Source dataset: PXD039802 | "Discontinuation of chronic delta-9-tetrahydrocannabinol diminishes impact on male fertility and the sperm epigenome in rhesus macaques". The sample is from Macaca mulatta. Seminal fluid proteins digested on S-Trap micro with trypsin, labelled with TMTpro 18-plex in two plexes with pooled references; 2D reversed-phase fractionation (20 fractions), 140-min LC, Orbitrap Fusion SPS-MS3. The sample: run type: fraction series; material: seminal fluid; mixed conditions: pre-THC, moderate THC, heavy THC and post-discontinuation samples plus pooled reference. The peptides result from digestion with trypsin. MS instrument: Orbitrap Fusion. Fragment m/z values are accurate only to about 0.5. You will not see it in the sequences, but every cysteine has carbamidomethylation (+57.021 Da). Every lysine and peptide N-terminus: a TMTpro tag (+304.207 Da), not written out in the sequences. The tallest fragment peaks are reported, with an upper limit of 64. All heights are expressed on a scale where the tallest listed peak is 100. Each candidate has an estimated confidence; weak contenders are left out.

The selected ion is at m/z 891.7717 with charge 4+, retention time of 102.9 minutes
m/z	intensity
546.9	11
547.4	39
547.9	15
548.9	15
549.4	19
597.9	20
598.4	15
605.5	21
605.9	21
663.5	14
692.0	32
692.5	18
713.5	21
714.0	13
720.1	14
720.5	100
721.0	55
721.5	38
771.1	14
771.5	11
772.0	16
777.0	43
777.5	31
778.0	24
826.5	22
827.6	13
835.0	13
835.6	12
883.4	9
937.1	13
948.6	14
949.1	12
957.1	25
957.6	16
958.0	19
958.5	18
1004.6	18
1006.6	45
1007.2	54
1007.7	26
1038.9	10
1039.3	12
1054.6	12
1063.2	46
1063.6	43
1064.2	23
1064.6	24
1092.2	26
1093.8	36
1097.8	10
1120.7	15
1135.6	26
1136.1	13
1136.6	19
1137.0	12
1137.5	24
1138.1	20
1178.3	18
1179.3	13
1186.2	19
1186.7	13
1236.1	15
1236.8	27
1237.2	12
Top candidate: RPNVVLLLTDDQDEVLGGMTPLKK
Certainty: 0.99
Chemical formula: C140[13C]21H274N34[15N]6O46S | Bonds covered: 11 of 23 | Protein's organism: Macaca mulatta | Observed mass: 3563.058 Da
Peak identities:
* 547.4 = y4^2
* 548.9 = b7^2
* 605.5 = b8^2
* 692.0 = y7^2
* 713.5 = b10^2
* 720.5 = y8^2
* 771.1 = b11^2
* 771.5 = b4
* 777.0 = y9^2
* 835.0 = b12^2
* 957.1 = b14^2
* 1006.6 = b15^2
* 1063.2 = b16^2
* 1093.8 = y4
* 1178.3 = y16^2
* 1236.1 = b20^2